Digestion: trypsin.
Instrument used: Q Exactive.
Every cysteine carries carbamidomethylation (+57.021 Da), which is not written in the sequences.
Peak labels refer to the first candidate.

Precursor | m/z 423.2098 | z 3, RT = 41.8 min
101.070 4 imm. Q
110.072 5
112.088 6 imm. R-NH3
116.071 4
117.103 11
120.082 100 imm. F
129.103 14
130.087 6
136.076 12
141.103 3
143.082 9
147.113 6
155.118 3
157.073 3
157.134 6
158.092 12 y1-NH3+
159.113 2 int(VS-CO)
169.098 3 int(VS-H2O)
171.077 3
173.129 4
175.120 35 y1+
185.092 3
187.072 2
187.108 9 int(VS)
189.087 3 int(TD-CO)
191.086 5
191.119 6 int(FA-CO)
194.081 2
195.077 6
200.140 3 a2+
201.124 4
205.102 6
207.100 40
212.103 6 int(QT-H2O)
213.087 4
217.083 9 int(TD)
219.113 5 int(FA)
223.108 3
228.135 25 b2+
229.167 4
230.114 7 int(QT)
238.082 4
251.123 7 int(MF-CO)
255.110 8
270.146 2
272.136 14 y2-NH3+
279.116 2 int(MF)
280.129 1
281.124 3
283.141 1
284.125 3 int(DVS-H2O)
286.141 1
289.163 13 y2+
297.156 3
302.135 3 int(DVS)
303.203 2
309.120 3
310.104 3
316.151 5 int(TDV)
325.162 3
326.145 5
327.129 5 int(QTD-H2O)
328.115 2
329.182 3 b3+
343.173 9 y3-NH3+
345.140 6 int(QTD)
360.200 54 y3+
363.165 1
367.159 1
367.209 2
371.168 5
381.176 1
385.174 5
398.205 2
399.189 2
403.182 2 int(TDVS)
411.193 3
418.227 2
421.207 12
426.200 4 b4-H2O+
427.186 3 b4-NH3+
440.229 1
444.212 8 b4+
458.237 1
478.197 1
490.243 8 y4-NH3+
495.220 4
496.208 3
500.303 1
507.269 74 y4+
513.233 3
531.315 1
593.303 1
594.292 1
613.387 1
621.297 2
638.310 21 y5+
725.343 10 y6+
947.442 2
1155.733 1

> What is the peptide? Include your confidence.
VQTDVSMFANR, probability 0.99

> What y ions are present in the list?
y1, y2, y3, y4, y5 and y6.

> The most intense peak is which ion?
The peak at m/z 120.082 comes from imm. F, that is, the immonium ion of phenylalanine.

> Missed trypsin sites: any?
None present.